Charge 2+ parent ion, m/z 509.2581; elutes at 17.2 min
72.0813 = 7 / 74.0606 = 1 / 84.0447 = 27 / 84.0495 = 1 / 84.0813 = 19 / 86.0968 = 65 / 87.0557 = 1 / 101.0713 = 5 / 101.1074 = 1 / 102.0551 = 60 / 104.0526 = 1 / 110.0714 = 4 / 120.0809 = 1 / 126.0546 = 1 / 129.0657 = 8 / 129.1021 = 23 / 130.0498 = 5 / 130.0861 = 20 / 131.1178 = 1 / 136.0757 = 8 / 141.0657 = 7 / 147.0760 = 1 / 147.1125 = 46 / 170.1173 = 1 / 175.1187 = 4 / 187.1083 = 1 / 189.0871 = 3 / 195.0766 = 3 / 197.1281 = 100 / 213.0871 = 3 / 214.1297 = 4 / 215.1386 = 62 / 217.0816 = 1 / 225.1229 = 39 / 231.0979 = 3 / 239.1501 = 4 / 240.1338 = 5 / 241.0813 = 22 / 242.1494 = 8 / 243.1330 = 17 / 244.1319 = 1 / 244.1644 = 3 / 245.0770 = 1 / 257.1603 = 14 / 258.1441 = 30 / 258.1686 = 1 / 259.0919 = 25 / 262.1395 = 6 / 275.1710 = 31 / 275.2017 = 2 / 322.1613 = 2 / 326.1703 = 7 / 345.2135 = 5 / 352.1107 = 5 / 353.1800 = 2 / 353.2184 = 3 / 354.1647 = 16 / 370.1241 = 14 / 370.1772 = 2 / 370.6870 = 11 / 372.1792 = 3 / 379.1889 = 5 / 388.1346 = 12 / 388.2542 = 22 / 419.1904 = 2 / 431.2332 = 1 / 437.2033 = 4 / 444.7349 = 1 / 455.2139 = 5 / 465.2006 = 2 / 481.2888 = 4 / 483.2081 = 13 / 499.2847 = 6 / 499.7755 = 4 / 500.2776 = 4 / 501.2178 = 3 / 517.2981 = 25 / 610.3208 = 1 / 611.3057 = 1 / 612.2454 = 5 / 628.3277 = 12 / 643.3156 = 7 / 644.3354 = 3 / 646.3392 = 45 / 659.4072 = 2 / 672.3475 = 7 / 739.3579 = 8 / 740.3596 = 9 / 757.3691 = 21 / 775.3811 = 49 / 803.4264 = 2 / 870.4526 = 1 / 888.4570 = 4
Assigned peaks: y1 +K (147.1125) | y2 +Q (275.1710) | y3 +I (388.2542) | y4 +E (517.2981) | y5 +E (646.3392) | y6 +E (775.3811) | y7 +L (888.4570) | y7^2+ (444.7349) | b2 +EL (243.1330) | b3 +E (372.1792) | b4 +E (501.2178) | y1-H2O (129.1021) | y1-NH3 (130.0861) | y2-H2O (257.1603) | y2-NH3 (258.1441) | y4-H2O (499.2847) | y5-H2O (628.3277) | y6-H2O (757.3691) | y6-H2O^2+ (379.1889) | y7-H2O (870.4526) | b2-H2O (225.1229) | b3-H2O (354.1647) | b4-H2O (483.2081) | b5-H2O (612.2454) | a1 (102.0551) | a2 (215.1386) | int. EE-CO (231.0979) | int. EE-H2O (241.0813) | int. IQ (242.1494) | int. EE (259.0919) | int. EEE-H2O (370.1241) | int. EEE (388.1346) | immonium E-H2O (84.0447) | immonium K-NH3 (84.0813) | immonium L/I (86.0968) | immonium Q (101.0713) | immonium K (101.1074)
Candidate: ELEEEIQK (confidence 0.99)
PTMs: none
Formula: C43H72N10O18
Precursor error: -0.9 ppm
Bond coverage: 7 of 7
Source protein: tRNA-binding domain-containing protein (NEZAVI_LOCUS10840, A0A9P0MR43)
Position in protein: 82-89
Taxon: Nezara viridula
Observed mass: 1016.502 Da
Order not shown by the fragments: none

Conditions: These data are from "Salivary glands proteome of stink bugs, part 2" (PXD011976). Organism: Nezara viridula. Conditions of this sample: material: salivary glands; sex and stage: mature female; extract: soluble protein extract, trypsin digest. Cleaved with trypsin. Data were collected on Q Exactive Plus.